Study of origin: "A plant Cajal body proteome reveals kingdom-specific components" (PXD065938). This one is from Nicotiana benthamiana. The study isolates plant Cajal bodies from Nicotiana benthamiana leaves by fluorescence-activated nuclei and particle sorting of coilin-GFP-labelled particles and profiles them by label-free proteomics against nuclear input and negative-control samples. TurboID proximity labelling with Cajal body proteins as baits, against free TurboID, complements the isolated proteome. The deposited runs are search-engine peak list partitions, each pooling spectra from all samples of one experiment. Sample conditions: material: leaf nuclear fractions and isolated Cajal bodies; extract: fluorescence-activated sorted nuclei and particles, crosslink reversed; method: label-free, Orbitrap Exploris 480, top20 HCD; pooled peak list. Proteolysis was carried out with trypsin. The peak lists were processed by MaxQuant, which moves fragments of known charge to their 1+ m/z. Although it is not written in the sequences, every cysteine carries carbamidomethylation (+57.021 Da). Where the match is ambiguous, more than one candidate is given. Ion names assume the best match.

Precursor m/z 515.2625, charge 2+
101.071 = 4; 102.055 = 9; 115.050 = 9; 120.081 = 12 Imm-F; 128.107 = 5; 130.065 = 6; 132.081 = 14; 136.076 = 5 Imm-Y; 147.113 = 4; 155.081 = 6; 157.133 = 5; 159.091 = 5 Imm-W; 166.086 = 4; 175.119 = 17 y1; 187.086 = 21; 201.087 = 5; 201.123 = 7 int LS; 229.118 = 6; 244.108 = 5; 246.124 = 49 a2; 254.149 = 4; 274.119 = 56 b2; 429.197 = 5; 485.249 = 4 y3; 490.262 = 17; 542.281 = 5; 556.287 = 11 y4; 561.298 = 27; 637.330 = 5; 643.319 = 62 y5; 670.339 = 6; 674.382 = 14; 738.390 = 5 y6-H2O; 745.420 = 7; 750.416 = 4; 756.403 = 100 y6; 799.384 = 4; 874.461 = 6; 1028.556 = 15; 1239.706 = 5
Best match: SWLSAFYR, 0.99
Modified residues: none; Molecular formula: C50H68N12O12; Monoisotopic mass: 1028.5080 Da; Precursor mass error: +2.4 ppm; Bonds covered: 5 of 7; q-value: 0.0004; Neutral mass: 1028.510 Da